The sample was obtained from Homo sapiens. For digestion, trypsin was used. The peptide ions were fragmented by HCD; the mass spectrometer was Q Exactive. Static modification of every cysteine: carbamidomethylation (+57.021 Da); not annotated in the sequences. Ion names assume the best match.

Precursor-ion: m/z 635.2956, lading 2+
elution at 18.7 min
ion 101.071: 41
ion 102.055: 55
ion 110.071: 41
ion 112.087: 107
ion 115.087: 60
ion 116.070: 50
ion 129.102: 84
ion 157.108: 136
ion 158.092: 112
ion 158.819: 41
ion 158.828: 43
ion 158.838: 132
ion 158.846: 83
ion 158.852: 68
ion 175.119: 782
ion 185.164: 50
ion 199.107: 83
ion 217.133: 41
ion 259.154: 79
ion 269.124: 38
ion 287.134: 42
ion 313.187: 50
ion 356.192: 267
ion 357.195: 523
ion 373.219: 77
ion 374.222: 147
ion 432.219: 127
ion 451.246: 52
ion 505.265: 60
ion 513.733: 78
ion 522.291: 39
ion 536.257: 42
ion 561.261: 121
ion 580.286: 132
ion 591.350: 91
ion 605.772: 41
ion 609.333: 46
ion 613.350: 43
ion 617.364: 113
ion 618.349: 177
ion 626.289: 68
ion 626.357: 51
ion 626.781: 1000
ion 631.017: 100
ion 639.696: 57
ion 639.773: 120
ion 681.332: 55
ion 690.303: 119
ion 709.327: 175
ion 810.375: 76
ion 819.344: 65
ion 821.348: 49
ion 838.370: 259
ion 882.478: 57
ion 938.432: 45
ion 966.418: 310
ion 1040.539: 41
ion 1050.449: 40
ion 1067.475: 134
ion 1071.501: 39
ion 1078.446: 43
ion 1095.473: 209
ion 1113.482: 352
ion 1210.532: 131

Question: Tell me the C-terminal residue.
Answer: R = arginine.

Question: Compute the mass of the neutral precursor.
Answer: 1268.577 Da, obtained as 2 × (m/z − 1.00728).

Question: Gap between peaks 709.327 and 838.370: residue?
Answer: Spacing 129.043 -> glutamate (E), residue mass 129.043.

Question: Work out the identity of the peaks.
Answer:
y1 +R 175.12
y3 +QE 432.22
y4 +E 561.26
y5 +E 690.30
y6 +E 819.34
y8 +FF 1113.48
b3 +RFF 451.25
b4 +E 580.29
b5 +E 709.33
b6 +E 838.37
b8 +QE 1095.47
y1-H2O 157.11
y1-NH3 158.09
y2-NH3 287.13
b6-NH3 821.35
b8-NH3 1078.45
a5 681.33
a6 810.38
a8 1067.48
parent-H2O 2+ 626.29
parent-NH3 2+ 626.78
Q immonium 101.07
E immonium 102.06
R-NH3 immonium 112.09

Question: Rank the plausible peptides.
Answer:
#1 RFFEEEQER	confident, 99%

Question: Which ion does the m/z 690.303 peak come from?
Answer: m/z 690.303 is labelled y5, which refers to the last 5 residues (EEQER), charge 1+.

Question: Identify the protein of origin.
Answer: Trafficking kinesin-binding protein 1 (TRAK1, Q9UPV9), residues 514 to 522.

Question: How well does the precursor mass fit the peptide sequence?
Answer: Calculation gives m/z 635.2966, hence an error of -1.5 ppm.

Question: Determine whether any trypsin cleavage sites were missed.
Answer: 1, namely after R1.